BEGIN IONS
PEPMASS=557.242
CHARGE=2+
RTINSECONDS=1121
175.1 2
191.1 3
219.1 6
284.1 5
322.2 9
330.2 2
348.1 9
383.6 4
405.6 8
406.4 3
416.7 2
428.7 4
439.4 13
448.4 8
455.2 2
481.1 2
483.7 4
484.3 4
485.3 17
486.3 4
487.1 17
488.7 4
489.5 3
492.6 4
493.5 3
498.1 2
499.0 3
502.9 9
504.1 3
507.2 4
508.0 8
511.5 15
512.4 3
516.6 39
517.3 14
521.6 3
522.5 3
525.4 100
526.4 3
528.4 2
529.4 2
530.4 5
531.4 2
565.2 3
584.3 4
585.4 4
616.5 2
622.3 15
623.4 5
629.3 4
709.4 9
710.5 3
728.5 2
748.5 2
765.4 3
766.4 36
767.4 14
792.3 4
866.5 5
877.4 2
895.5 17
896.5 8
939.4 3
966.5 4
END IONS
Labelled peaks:
175.1 y1
191.1 a2
219.1 b2
322.2 y2
330.2 b3-18
348.1 b3
439.4 y7-18(2+)
485.3 y3
486.3 y3 13C
622.3 y4
623.4 y4 13C
629.3 b6
709.4 y5
710.5 y5 13C
766.4 y6
767.4 y6 13C
792.3 b7
877.4 y7-18
895.5 y7
896.5 y7 13C
939.4 b8
966.5 y8
Proposed peptide: M[Oxidation]AEGSHYFR, 99%
Modified residues: oxidation on M1 | Elemental formula: C48H68N14O15S | Bond coverage: 8 of 8 | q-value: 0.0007 | Protein match: SPRY domain-containing SOCS box protein (S5RAK9) | Stretches of unproven order: none

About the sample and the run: The sample comes from Euglena gracilis. Sample details: strain: Z1; medium: Hutner's medium; material: flagellar fraction. Enzyme used for proteolysis: trypsin. Fragmentation: CID; instrument: LTQ Orbitrap Velos. Fragment tolerance: 0.5 m/z.